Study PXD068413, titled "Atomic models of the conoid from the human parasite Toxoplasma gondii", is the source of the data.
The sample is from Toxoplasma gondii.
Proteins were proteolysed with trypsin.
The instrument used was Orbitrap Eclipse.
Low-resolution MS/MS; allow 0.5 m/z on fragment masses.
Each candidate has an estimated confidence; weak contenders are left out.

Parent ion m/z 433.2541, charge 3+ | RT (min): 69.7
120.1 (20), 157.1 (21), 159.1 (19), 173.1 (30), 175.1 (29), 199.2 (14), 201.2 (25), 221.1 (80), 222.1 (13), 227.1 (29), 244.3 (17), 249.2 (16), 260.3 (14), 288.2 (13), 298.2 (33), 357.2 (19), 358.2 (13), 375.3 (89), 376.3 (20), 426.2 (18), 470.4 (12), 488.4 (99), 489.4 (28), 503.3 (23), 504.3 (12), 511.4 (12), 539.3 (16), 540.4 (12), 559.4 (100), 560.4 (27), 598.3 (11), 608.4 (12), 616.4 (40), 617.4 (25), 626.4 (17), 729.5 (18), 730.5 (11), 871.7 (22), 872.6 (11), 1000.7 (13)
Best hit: LSPEAAGLALSIR
Confidence: confident
Modified residues: none; Elemental formula: C57H100N16O18; Calculated mass: 1296.7402 Da; Error: +0.2 ppm; Matched intensity: 59%; Backbone bonds with an ion: 10 of 12; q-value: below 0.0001; Source protein: Uncharacterized protein (TGME49_244470, S8GFE9); Position in protein: 2285-2297; Protein's organism: Toxoplasma gondii; Neutral mass: 1296.740 Da; Order not fixed by the main ion series: L1-S2
Identified fragments:
- y1, 175.1
- y2, 288.2
- y3, 375.3
- y4, 488.4
- y5, 559.4
- y7, 729.5
- y9, 871.7
- y10, 1000.7
- b2, 201.2
- b3, 298.2
- b7, 626.4
- y1-18, 157.1
- y4-18, 470.4
- a2, 173.1
- y3 13C, 376.3
- y4 13C, 489.4
- y5 13C, 560.4
- y7 13C, 730.5
- y9 13C, 872.6